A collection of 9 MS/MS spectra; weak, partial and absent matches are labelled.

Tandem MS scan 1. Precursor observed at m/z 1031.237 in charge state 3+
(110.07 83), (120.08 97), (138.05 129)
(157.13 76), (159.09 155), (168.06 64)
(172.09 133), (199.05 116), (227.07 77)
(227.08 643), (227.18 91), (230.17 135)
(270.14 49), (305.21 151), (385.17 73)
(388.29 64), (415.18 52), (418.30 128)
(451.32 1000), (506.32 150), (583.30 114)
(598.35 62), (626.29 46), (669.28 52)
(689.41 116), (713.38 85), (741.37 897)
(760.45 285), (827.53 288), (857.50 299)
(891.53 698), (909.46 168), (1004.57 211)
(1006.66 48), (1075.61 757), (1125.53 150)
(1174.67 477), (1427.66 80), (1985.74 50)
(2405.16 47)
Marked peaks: 451.32 -> y1+, 418.30 -> b1+, 689.41 -> b4+, 760.45 -> b5+, 857.50 -> b6+, 1004.57 -> b7+, 1075.61 -> b8+, 1174.67 -> b9+, 227.18 -> internal IL, 415.18 -> internal LADD, 120.08 -> imm(F), 305.21 -> cleaved tag
Top hit: [+304.2071]-LVGDAPFAVILADDLLDGDPPVMK[+304.2071] with an M+2 precursor (prob. 90%)
Molecular formula: C129[13C]14H231N27[15N]4O41S
Measured neutral mass: 3090.689 Da (M+2 peak)

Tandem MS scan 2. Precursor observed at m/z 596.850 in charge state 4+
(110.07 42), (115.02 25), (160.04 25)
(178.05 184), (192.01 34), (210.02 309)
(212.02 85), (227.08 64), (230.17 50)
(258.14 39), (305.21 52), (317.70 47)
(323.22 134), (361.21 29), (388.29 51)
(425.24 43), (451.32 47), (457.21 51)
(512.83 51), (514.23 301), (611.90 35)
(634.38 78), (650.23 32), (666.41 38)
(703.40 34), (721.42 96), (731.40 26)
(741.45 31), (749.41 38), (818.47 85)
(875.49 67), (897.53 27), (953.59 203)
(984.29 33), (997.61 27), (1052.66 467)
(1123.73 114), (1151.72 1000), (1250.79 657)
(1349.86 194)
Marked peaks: 451.32 -> y1+, 634.38 -> y4+, 317.70 -> y4++, 721.42 -> y5+, 361.21 -> y5++, 818.47 -> y6+, 875.49 -> y7+, 953.59 -> b3+, 1052.66 -> b4+, 1151.72 -> b5+, 1250.79 -> b6+, 1349.86 -> b7+, 703.40 -> y5-H2O+, 1123.73 -> a5+, 305.21 -> cleaved tag
Top hit: [+304.2071]-K[+304.2071]SEVVVVC[+57.0215]GPSGS[-18.0106]GK[+304.2071] (prob. 80%)
Measured neutral mass: 2383.371 Da

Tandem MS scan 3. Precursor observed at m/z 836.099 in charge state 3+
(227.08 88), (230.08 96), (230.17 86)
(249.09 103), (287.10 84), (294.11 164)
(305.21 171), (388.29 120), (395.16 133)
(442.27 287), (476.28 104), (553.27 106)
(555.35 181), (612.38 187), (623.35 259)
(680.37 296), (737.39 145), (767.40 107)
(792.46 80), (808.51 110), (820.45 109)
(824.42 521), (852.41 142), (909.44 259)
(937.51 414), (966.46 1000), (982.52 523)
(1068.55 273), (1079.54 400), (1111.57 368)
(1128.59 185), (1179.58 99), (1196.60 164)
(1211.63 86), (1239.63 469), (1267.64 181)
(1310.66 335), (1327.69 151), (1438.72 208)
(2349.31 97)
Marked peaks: 553.27 -> y5+, 767.40 -> y7+, 442.27 -> b1+, 555.35 -> b2+, 612.38 -> b3+, 305.21 -> cleaved tag
Top hit: [+304.2071]-HIGPSPDEQAAM[+15.9949]LATLGYASR with an M+1 precursor (prob. 75%)
Measured neutral mass: 2505.275 Da (M+1 peak)

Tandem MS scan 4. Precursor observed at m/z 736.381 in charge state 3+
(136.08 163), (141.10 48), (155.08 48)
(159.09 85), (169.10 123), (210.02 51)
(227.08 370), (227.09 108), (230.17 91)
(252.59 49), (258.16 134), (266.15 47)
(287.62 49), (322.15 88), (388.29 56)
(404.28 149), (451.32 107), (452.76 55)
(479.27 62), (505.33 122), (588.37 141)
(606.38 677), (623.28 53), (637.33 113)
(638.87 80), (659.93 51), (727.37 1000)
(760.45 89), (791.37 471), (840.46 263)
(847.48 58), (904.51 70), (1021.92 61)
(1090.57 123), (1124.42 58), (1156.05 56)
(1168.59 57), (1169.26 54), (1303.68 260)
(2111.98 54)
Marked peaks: 322.15 -> y2+, 623.28 -> y5+, 791.37 -> y7+, 404.28 -> b1+, 505.33 -> b2+, 606.38 -> b3+, 847.48 -> b6+, 904.51 -> b7+, 1090.57 -> b9+, 1303.68 -> b11+, 258.16 -> y2-CH4SO+, 727.37 -> y7-CH4SO+, 840.46 -> y8-CH4SO+, 1168.59 -> y11-CH4SO+, 588.37 -> b3-H2O+
Top hit: [+304.2071]-VTTP[+15.9949]GAGADNVLPAVSDM[+15.9949]R (prob. 45%)
Measured neutral mass: 2206.121 Da

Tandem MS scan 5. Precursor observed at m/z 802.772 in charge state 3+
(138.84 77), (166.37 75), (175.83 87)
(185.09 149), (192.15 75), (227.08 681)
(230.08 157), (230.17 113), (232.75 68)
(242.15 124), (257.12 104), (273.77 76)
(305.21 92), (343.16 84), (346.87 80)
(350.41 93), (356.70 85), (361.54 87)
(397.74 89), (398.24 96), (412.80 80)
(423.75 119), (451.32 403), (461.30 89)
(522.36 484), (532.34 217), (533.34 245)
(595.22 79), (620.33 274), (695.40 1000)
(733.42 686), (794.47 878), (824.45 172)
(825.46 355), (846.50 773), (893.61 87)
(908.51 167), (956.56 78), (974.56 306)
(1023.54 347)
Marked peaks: 451.32 -> y1+, 522.36 -> y2+, 824.45 -> y5+, 461.30 -> b2+, 532.34 -> b3+, 695.40 -> b4+, 794.47 -> b5+, 908.51 -> b6+, 1023.54 -> b7+, 230.08 -> internal ND, 398.24 -> internal LIGN, 305.21 -> cleaved tag, 533.34 -> b3+ isotope, 825.46 -> y5+ isotope
Top hit: [+304.2071]-GVAYVNDETTLIGNMAK[+304.2071] with an M+2 precursor (prob. 99%)
Molecular formula: C93[13C]14H176N22[15N]4O33S
Measured neutral mass: 2405.294 Da (M+2 peak)

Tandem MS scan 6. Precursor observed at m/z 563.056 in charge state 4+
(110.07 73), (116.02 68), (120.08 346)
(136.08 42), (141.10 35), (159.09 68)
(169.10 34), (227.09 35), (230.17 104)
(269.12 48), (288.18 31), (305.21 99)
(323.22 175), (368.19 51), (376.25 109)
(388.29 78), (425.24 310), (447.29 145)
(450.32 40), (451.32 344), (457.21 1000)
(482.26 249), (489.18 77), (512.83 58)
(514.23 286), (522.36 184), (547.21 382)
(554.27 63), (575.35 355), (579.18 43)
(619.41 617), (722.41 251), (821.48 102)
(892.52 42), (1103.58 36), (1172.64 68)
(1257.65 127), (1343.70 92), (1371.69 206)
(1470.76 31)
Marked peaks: 451.32 -> y1+, 522.36 -> y2+, 619.41 -> y3+, 376.25 -> b1+, 447.29 -> b2+, 575.35 -> b3+, 722.41 -> b4+, 821.48 -> b5+, 892.52 -> b6+, 1103.58 -> b8+, 1257.65 -> b10+, 1371.69 -> b11+, 1470.76 -> b12+, 1343.70 -> a11+, 141.10 -> internal PA-CO, 169.10 -> internal PA, 269.12 -> internal NPG, 368.19 -> internal PGNV, 120.08 -> imm(F), 305.21 -> cleaved tag
Top hit: [+304.2071]-AAQFVAN[-17.0265]NPGNVC[+57.0215]PAK[+304.2071] (prob. 35%) / [+304.2071]-AAQFVANN[-17.0265]PGNVC[+57.0215]PAK[+304.2071] (prob. 35%) / [+304.2071]-AAQFVANNPGN[-17.0265]VC[+57.0215]PAK[+304.2071] (prob. 5%)
Localization is not certain.
Measured neutral mass: 2248.195 Da

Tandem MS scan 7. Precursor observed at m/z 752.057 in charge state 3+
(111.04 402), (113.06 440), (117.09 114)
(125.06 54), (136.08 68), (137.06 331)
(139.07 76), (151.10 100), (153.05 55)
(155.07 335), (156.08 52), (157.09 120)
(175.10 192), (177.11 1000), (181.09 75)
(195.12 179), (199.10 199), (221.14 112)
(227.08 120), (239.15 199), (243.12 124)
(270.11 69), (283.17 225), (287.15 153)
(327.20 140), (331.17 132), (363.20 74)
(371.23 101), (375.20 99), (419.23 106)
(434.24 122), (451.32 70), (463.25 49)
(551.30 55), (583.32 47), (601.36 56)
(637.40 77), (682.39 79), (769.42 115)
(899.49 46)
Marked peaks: 156.08 -> y1+, 583.32 -> b2+, 682.39 -> b3+, 769.42 -> b4+, 136.08 -> imm(Y)
Top hit: [+304.2071]-MFVSPGDALYEGMIIGIH (prob. 45%)
Measured neutral mass: 2253.149 Da

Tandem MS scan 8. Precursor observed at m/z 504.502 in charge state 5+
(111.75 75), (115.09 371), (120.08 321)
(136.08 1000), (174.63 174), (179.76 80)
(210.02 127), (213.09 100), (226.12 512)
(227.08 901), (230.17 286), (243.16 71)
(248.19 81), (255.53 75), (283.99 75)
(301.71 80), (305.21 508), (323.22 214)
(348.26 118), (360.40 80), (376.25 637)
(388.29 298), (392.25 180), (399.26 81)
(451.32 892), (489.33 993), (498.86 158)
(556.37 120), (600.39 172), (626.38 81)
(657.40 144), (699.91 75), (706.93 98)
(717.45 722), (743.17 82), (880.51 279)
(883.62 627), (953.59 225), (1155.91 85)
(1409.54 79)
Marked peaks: 451.32 -> y1+, 883.62 -> y2+, 498.86 -> y3++, 556.37 -> y4++, 657.40 -> y6++, 706.93 -> y7++, 376.25 -> b1+, 489.33 -> b2+, 717.45 -> b4+, 880.51 -> b5+, 348.26 -> a1+, 226.12 -> internal PQ, 136.08 -> imm(Y), 305.21 -> cleaved tag
Top hit: [+304.2071]-AILDYPQVDSDLK[+304.2071]K[+304.2071] with an M+1 precursor (prob. 99%)
Molecular formula: C96[13C]21H192N20[15N]6O33
Measured neutral mass: 2517.474 Da (M+1 peak)

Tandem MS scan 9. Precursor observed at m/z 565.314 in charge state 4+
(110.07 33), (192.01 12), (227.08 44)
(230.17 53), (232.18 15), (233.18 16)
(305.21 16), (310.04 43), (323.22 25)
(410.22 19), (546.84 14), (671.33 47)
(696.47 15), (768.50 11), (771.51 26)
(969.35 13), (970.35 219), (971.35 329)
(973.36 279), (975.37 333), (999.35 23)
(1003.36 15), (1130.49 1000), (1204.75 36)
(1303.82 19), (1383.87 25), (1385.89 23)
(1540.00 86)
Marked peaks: 671.33 -> y6+, 1204.75 -> b6+, 1303.82 -> b7+, 110.07 -> imm(H), 305.21 -> cleaved tag
Top hit: [+304.2071]-AK[+304.2071]PDAIVM[+15.9949]HPGPMNR (prob. 55%)
Measured neutral mass: 2257.227 Da

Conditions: enzyme=trypsin. Instrument used: Orbitrap Exploris 480. Processing: isotope clusters collapsed and converted to charge 1; other peaks left as measured.